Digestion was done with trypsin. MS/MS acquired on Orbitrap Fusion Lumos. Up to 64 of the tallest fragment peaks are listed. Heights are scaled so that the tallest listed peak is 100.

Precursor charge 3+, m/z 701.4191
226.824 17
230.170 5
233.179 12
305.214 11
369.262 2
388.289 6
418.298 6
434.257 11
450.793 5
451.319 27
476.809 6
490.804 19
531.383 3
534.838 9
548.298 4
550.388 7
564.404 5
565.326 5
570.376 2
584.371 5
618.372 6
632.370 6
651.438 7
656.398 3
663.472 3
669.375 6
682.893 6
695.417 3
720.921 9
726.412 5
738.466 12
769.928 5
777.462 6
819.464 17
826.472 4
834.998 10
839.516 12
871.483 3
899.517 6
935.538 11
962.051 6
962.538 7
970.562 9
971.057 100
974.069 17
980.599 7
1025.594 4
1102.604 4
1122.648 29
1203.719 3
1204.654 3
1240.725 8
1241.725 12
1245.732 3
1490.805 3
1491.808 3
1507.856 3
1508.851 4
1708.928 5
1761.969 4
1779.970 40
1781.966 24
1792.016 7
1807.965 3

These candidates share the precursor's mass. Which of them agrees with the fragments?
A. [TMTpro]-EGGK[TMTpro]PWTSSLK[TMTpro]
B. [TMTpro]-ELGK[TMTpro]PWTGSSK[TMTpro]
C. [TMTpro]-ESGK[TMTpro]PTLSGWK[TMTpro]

Chosen: A ([TMTpro]-EGGK[TMTpro]PWTSSLK[TMTpro]). Matching b and y ions: 17 for A, 4 for B and 4 for C.

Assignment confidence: high, 99%
Annotated peaks:
* 451.319 = y1
* 564.404 = y2
* 651.438 = y3
* 738.466 = y4
* 839.516 = y5
* 1025.594 = y6
* 1122.648 = y7
* 834.998 = y10++
* 434.257 = b1
* 548.298 = b3
* 980.599 = b4
* 490.804 = b4++
* 632.370 = b6++
* 682.893 = b7++
* 726.412 = b8++
* 769.928 = b9++
* 826.472 = b10++
* 1245.732 = b6-H2O
* 695.417 = precursor-H2O+++
* 305.214 = cleaved tag